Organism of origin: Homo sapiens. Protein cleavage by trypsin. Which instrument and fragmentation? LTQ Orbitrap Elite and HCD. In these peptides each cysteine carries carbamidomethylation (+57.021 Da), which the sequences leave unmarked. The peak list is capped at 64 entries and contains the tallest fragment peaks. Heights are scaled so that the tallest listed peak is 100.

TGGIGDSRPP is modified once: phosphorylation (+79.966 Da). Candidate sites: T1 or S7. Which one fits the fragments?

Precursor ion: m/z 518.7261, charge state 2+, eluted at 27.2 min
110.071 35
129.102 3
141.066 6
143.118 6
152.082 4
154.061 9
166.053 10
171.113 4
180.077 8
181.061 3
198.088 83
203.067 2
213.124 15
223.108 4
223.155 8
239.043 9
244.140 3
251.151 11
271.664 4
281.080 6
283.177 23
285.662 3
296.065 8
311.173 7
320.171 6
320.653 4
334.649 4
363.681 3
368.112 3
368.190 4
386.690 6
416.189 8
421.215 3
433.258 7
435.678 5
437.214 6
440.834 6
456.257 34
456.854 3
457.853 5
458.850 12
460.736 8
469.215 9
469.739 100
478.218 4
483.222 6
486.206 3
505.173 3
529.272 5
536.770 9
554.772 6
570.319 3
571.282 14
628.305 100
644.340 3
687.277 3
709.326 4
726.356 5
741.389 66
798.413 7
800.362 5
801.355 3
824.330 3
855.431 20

T(ph)GGIGDSRPP, with T1 as the site. For y4 at 456.257, y6 at 628.305 and y7 at 741.389, T1 gives a match and placement on S7 gives none.

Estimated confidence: 99%
Annotated peaks: [(141.066, "b2-98"), (143.118, "internal GI-28"), (171.113, "internal GI"), (198.088, "b3-98"), (203.067, "internal DS"), (213.124, "y2"), (239.043, "b2"), (244.140, "internal SR"), (296.065, "b3"), (311.173, "b4-98"), (363.681, "b8-98(2+)"), (368.190, "b5-98"), (416.189, "internal GDSR"), (456.257, "y4"), (469.739, "precursor-98(2+)"), (483.222, "b6-98"), (571.282, "y5"), (628.305, "y6"), (726.356, "b8-98"), (741.389, "y7"), (798.413, "y8"), (824.330, "b8"), (855.431, "y9")]